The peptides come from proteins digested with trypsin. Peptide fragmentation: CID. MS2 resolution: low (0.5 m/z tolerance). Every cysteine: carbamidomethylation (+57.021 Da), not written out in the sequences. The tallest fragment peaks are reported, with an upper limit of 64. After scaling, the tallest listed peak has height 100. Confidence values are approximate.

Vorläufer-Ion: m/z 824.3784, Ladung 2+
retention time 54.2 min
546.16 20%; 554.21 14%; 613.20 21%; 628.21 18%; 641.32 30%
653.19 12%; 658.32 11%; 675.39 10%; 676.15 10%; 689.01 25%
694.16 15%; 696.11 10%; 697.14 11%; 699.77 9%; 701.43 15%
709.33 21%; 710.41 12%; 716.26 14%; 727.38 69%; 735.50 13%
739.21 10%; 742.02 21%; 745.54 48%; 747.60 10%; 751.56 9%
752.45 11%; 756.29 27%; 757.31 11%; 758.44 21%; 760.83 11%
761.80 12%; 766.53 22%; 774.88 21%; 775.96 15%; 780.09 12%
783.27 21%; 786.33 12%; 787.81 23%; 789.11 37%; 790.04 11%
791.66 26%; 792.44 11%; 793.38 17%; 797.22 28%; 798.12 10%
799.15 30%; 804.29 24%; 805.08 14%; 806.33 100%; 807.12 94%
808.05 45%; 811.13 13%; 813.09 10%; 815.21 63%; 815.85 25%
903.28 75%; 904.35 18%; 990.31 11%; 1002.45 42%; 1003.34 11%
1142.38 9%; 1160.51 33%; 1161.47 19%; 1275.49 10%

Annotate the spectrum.
554.21  y4+
641.32  y5+ +S
756.29  y6+ +D
903.28  y7+ +F
1002.45  y8+ +V
1160.51  y10+ +GT
1275.49  y11+ +D
689.01  y12++ +T
745.54  y13++ +L
727.38  b8-H2O+
815.21  parent-H2O++
757.31  y6+ isotope
904.35  y7+ isotope
1003.34  y8+ isotope
1161.47  y10+ isotope

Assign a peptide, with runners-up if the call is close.
GTLTDGTVFDSSYER [0.99]

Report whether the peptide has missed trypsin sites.
Zero.

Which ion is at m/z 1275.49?
The peak at m/z 1275.49 belongs to y11+, i.e. the last 11 residues (DGTVFDSSYER), charge 1+.

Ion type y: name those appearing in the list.
y4, y5, y6, y7, y8, y10, y11, y12 and y13.